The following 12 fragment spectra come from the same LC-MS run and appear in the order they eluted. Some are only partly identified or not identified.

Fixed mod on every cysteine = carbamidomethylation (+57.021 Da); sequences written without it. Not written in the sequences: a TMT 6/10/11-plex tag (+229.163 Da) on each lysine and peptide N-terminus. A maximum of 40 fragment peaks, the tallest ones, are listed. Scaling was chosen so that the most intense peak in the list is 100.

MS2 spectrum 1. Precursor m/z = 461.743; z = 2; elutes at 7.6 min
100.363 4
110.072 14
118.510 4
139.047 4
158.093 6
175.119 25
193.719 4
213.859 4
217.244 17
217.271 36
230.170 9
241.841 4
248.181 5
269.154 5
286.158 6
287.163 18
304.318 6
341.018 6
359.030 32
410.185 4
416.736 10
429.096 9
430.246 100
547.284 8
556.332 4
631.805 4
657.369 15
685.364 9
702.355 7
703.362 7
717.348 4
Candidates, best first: unknown

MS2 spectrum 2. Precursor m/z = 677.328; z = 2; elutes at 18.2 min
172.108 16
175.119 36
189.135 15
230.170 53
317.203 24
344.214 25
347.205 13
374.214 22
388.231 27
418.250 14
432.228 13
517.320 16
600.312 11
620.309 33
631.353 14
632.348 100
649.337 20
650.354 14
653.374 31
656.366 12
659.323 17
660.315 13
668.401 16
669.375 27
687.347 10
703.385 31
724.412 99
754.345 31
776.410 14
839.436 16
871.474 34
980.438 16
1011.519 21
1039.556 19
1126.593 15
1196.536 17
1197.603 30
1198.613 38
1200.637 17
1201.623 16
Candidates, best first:
1) SESSSGESAQR - 55%
2) anything else - 45%
Identified fragments:
mz,ion
175.119,y1
230.170,cleaved tag
317.203,b1
374.214,y3
418.250,a2
620.309,b4
980.438,b8

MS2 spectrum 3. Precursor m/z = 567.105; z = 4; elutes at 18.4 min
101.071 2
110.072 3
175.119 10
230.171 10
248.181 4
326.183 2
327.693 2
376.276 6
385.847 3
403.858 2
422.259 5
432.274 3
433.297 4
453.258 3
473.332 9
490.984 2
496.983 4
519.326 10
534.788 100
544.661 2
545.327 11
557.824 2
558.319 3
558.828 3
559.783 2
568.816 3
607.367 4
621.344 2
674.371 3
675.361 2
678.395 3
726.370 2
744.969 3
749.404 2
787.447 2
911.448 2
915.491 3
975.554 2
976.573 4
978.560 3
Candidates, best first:
1) KKPSSATTVASSGK - 80%
2) anything else - 20%
Identified fragments:
mz,ion
230.171,cleaved tag
376.276,y1
433.297,y2
496.983,b8^3
607.367,y4
678.395,y5
744.969,b8^2

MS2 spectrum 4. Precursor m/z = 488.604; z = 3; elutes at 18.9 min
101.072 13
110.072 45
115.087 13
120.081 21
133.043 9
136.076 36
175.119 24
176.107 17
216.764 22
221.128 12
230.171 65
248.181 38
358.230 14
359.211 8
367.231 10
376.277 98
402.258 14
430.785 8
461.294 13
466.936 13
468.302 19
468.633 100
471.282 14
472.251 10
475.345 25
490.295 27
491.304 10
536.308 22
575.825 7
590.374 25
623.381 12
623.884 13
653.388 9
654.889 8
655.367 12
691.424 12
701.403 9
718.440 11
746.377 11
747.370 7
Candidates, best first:
1) TASPCQDVK - 85%
2) anything else - 15%
Calculated monoisotopic mass: 1462.7856 Da
Identified fragments:
mz,ion
101.072,imm. Q
133.043,imm. C(cam)
230.171,cleaved tag
376.277,y1
402.258,b2
461.294,a3
471.282,b3-H2O
475.345,y2
590.374,y3
701.403,y4-NH3
718.440,y4
746.377,b5

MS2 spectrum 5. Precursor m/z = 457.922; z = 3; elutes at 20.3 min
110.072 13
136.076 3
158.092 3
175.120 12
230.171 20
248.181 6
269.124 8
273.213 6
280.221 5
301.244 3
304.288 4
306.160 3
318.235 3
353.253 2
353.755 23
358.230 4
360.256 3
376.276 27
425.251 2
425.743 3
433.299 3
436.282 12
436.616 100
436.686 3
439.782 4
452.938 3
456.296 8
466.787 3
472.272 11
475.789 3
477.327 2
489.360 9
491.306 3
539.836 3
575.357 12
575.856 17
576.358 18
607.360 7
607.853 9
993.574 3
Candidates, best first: no confident match

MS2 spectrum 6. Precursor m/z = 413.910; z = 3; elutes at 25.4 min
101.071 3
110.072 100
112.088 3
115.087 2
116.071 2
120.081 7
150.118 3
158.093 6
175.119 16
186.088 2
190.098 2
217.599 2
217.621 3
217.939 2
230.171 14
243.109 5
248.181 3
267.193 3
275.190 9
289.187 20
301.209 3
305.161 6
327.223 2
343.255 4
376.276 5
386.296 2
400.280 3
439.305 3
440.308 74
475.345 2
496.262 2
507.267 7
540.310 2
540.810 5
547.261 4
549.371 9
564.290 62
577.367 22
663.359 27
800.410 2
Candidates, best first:
1) PLHVGGQFR - 85%
2) anything else - 15%
Calculated monoisotopic mass: 1238.7087 Da
Identified fragments:
mz,ion
101.071,imm. Q
110.072,imm. H
112.088,imm. R-NH3
120.081,imm. F
158.093,y1-NH3
175.119,y1
186.088,int GQ
230.171,cleaved tag
243.109,int GGQ
289.187,b3^2
305.161,y2-NH3
327.223,b1
440.308,b2
507.267,y4
547.261,y5-NH3
549.371,a3
564.290,y5
577.367,b3
663.359,y6
800.410,y7

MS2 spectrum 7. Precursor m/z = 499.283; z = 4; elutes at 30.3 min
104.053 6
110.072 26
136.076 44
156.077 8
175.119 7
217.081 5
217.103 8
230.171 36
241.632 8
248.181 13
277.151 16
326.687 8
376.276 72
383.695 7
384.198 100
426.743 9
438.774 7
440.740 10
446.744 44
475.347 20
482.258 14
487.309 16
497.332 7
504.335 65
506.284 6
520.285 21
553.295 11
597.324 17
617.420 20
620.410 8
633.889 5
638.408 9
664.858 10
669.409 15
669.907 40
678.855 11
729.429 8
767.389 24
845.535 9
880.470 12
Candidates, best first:
1) DHAVDLIQKGHM[+15.9949]R - 50%
2) anything else - 50%
Identified fragments:
mz,ion
104.053,imm. M
110.072,imm. H
175.119,y1
230.171,cleaved tag
241.632,b2^2
277.151,b3^2
326.687,b4^2
384.198,b5^2
440.740,b6^2
482.258,b2
553.295,b3
767.389,b5
880.470,b6

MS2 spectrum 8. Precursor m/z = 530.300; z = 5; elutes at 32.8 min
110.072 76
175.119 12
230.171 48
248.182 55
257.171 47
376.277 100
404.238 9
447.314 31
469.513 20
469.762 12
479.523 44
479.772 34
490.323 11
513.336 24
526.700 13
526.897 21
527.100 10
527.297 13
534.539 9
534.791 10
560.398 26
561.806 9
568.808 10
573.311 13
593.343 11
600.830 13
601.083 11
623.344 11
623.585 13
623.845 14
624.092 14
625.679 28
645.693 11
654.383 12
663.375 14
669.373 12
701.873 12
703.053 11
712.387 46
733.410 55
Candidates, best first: not identified

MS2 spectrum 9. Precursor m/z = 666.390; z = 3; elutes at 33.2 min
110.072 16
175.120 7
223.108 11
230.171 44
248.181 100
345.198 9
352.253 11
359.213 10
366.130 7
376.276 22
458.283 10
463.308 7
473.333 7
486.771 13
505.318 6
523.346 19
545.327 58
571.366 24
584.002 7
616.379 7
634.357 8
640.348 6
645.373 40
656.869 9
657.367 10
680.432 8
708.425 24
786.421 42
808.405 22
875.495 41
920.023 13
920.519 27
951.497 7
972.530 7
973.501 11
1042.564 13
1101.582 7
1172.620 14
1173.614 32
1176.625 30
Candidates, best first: none found

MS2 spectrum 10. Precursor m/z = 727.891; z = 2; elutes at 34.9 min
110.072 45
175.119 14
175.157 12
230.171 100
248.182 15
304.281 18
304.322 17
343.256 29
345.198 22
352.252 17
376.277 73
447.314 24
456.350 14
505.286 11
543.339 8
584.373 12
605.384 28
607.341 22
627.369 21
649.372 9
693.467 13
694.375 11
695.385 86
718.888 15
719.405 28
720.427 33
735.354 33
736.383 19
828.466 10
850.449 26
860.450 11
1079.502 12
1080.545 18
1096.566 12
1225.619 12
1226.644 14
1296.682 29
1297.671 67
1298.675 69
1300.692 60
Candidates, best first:
1) DQFDICAK - 75%
2) anything else - 25%
Identified fragments:
mz,ion
230.171,cleaved tag
345.198,b1
376.277,y1
447.314,y2
607.341,y3
718.888,precursor-H2O^2
720.427,y4
735.354,b4
1079.502,b7

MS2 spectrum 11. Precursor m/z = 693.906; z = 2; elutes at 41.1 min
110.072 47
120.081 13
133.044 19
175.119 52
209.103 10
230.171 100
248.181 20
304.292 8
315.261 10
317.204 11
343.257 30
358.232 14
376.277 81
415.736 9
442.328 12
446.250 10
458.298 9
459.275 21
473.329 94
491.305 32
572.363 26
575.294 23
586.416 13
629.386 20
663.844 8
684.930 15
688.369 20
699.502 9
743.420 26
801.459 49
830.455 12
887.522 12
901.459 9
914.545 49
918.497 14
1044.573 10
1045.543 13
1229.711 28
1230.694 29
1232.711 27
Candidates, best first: no peptide assigned

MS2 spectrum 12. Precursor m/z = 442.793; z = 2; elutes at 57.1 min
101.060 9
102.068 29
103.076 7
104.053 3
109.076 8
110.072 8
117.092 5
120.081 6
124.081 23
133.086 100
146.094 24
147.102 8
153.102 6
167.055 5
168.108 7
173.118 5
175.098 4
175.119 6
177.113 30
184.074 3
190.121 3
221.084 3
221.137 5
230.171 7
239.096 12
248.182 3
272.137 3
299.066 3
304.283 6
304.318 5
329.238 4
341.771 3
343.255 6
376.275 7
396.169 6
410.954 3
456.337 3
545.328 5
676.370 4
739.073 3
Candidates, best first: unassigned

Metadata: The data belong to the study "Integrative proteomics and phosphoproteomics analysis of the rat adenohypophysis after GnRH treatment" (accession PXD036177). Taxon: Rattus norvegicus. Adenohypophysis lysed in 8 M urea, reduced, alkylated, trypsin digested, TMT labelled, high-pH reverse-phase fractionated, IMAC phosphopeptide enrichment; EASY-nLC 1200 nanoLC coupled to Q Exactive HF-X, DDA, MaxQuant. Sample details: material: adenohypophysis; multiplexed conditions: negative control and GnRH (gonadorelin) treated. The sample was digested using trypsin. The experiment used HCD for fragmentation.